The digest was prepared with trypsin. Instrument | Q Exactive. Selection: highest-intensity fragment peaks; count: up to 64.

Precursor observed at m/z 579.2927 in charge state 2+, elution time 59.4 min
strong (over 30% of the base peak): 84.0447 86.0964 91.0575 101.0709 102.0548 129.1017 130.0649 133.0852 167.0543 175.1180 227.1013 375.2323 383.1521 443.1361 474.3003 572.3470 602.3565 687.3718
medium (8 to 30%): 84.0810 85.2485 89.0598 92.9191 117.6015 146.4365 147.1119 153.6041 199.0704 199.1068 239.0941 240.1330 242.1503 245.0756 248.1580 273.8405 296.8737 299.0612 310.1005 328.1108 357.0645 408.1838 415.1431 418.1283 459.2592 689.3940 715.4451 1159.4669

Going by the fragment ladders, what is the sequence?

A neutral mass of 1156.571 Da follows from the precursor at m/z 579.2927 with charge 2+.

The y ladder begins at 19.018 (water plus a proton) and is read from the C-terminus:
y1 175.1180: +156.1002 = R
y3 375.2323: +200.1143 = perhaps L/I + S, or T + V (order unknown)
y4 474.3003: +99.0680 = V
y5 602.3565: +128.0562 = Q
y6 715.4451: +113.0886 = L/I
End of the y ladder to MH+: 442.13 = an open gap

b ladder, starting at 1.007 for a proton, read from the N-terminus:
b(n) 199.0704: +198.0631 = an open gap
b(n) 328.1108: +129.0404 = E
b(n) 443.1361: +115.0253 = D

What the steps support is [gap 198.0631]EDLQV[gap 200.1143]R; they leave the rest open. Mass does not tell L from I, so L stands for either.

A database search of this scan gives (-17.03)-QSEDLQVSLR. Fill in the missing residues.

198.0631: (-17.03)-QS, 198.064 by calculation
200.1143: SL, 200.116 by calculation
Total: 1156.572 Da calculated, 1156.571 Da from the precursor.

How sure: high
Fragment ions: 175.1180 y1, 375.2323 y3, 474.3003 y4, 602.3565 y5, 715.4451 y6, 199.0704 b2, 328.1108 b3, 443.1361 b4, 310.1005 b3-H2O, 84.0447 a1, 415.1431 a4, 86.0964 imm(L/I), 101.0709 imm(Q), 102.0548 imm(E)